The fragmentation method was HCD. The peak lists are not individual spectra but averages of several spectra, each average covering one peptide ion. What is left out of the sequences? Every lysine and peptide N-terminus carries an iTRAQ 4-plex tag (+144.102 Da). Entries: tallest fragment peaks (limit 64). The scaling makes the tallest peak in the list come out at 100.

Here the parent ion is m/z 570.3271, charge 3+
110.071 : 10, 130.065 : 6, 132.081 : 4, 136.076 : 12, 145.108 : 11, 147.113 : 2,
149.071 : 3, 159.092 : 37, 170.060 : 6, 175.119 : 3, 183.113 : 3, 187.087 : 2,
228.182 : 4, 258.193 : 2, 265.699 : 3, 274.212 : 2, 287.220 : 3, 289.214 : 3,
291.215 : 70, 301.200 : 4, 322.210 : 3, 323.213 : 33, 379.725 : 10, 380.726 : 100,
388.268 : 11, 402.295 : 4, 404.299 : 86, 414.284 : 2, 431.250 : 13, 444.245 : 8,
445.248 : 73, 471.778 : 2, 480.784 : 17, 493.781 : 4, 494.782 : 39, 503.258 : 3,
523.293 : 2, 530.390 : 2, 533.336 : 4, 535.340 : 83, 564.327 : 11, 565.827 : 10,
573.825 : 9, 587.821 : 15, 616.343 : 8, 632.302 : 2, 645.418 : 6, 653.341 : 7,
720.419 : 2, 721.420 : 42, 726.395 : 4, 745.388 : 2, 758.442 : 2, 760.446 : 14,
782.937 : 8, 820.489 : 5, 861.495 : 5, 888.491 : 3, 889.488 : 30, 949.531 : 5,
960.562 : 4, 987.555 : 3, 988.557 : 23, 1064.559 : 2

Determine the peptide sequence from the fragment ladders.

Precursor at m/z 570.3271 and 3+, hence neutral mass 1707.959 Da.

For the y series, read from the C-terminus and start from water plus a proton (19.018):
y1 291.215: +272.197 = K(+144.10)
y2 404.299: +113.084 = L/I
y3 535.340: +131.041 = M
y4 721.420: +186.080 = W
y5 820.489: +99.069 = V
y6 949.531: +129.042 = E
y7 1064.559: +115.028 = D
From the final y ion to the whole peptide (MH+): 644.41 = residues left unassigned

b ladder as read from the N-terminus, with a proton (1.007) as the base:
b1 258.193: +257.186 = L/I with the terminal +144.10
b2 530.390: +272.197 = K(+144.10)
b3 645.418: +115.028 = D
b4 760.446: +115.028 = D
b5 889.488: +129.042 = E
b6 988.557: +99.069 = V

The spectrum is assigned to IKDDEVWMLK, calculated mass 1707.959 Da. The ladders do not distinguish L from I.

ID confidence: 0.99
Ion assignments:
y1 291.215
y2 404.299
y3 535.340
y4 721.420
y5 820.489
y6 949.531
y7 1064.559
y9++ 726.395
b1 258.193
b2 530.390
b2++ 265.699
b3 645.418
b3++ 323.213
b4 760.446
b4++ 380.726
b5 889.488
b5++ 445.248
b6 988.557
b6++ 494.782
b7++ 587.821
b8++ 653.341
a5 861.495
a6 960.562
precursor-H2O+++ 564.327
KDD internal 503.258
KDDE internal 632.302
Imm-W 159.092
whole tag 145.108